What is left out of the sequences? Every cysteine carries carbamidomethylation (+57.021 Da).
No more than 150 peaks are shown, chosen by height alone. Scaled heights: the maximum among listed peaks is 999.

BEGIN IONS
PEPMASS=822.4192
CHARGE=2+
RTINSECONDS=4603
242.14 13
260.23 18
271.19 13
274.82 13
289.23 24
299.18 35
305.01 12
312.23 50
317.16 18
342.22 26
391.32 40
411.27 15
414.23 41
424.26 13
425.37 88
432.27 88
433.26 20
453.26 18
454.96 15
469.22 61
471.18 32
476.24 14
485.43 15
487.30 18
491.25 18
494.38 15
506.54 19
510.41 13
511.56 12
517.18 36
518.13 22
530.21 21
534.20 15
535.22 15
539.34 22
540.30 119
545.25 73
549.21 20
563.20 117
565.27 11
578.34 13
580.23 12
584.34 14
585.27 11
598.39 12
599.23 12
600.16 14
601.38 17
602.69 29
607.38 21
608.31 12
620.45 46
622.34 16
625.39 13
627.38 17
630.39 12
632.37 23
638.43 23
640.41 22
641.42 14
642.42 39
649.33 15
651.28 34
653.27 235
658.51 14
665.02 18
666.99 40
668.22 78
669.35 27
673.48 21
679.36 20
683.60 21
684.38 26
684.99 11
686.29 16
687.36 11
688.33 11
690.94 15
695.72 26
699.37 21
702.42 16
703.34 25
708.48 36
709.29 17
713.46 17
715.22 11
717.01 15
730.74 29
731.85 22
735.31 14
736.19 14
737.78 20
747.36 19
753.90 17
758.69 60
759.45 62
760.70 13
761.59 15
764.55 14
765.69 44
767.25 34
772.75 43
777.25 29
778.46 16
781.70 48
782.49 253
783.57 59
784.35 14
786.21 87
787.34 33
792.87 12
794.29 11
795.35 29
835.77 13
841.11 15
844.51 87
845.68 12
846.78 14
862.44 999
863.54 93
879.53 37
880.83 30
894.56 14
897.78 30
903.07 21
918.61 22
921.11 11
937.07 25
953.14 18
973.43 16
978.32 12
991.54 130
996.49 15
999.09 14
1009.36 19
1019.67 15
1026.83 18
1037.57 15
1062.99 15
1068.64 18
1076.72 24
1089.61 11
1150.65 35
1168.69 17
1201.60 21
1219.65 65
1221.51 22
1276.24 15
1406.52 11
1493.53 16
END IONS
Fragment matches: y5 (607.38), y6 (708.48), y8 (862.44), y9 (991.54), y11 (1219.65), y12++ (666.99), b3 (312.23), b4 (425.37), b5 (540.30), b6 (653.27), b7 (782.49), b8 (879.53), y8-H2O (844.51), y11-H2O (1201.60), b9-H2O (918.61), b11-H2O (1150.65), y6 13C (709.29), b7 13C (783.57), y8-H2O 13C (845.68), y8 13C (863.54)
Putative peptide: (+27.99)-AVLIDLEPGTMDSVR (90%)
Modifications: formylation on the N-terminus; Molecular formula: C70H118N18O25S; Monoisotopic mass: 1642.8236 Da; Precursor error: +0.1 ppm; Share of listed intensity explained: 45%; Bond coverage: 8 of 14; Measured neutral mass: 1642.824 Da; Residues whose order the peaks leave open: A1-L3, M11-R15

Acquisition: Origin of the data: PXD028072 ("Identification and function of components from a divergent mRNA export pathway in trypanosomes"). The sample was prepared from Trypanosoma cruzi Dm28c. The study looks for protein interactors of the mRNA export factors TcSub2 and TceIF4AIII in Trypanosoma cruzi, to find new parts of the trypanosome mRNA maturation and export machinery. Each bait purification is paired with a wild-type control purification. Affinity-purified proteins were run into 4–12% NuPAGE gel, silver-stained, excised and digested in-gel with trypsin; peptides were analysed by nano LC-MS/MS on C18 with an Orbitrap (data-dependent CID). Sample conditions: strain: Dm28c; treatment: pull-down bait TceIF4AIII. For digestion, trypsin was used. Instrument used: LTQ Orbitrap XL ETD. Fragment m/z values are accurate only to about 0.5.